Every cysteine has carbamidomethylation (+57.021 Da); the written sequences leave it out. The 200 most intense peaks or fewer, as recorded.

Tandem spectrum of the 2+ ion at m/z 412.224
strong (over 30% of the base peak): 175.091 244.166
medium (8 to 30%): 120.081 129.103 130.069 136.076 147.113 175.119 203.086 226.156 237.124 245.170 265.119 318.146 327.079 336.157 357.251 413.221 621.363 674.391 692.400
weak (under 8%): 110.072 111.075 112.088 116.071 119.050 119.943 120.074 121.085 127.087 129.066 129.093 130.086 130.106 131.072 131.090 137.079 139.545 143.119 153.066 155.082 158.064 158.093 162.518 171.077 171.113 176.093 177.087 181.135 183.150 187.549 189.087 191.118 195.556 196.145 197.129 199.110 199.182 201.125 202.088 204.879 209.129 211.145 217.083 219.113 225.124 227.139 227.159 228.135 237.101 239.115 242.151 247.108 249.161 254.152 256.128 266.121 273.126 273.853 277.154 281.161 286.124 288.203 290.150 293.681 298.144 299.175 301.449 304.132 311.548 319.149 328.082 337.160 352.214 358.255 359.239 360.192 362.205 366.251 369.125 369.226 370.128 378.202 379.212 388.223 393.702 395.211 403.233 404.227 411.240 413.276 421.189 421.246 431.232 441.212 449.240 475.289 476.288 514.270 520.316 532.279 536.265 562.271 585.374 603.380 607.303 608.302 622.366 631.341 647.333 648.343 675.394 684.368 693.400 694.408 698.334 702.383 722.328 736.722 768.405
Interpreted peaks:
147.113,y1 +K
244.166,y2 +P
357.251,y3 +L
520.316,y4 +Y
621.363,y5 +T
692.400,y6 +A
203.086,b2 +MA
304.132,b3 +T
129.103,y1-H2O
130.086,y1-NH3
226.156,y2-H2O
227.139,y2-NH3
674.391,y6-H2O
286.124,b3-H2O
562.271,b5-H2O
175.091,a2
183.150,internal LP-CO
211.145,internal LP
237.124,internal TY-CO
247.108,internal TY-H2O
249.161,internal YL-CO
265.119,internal TY
277.154,internal YL
318.146,internal ATY-H2O
336.157,internal ATY
360.192,internal TYL-H2O
378.202,internal TYL
449.240,internal ATYL
136.076,immonium Y
130.106,y1-H2O iso1
131.090,y1-NH3 iso1
137.079,immonium Y iso1
176.093,a2 iso1
227.159,y2-H2O iso1
245.170,y2 iso1
266.121,internal TY iso1
319.149,internal ATY-H2O iso1
337.160,internal ATY iso1
358.255,y3 iso1
622.366,y5 iso1
675.394,y6-H2O iso1
693.400,y6 iso1
694.408,y6 iso2
Top candidate: MATYLPK - 0.99
Mods: none; Intensity explained: 71%; Backbone bonds with an ion: 6 of 6; Protein match: 26S proteasome non-ATPase regulatory subunit 1 (PSMD1, Q99460); Location: 423-429; Taxon: Homo sapiens; Stretches of unproven order: none

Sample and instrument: Material from Homo sapiens was analysed. Fragmentation mode: HCD.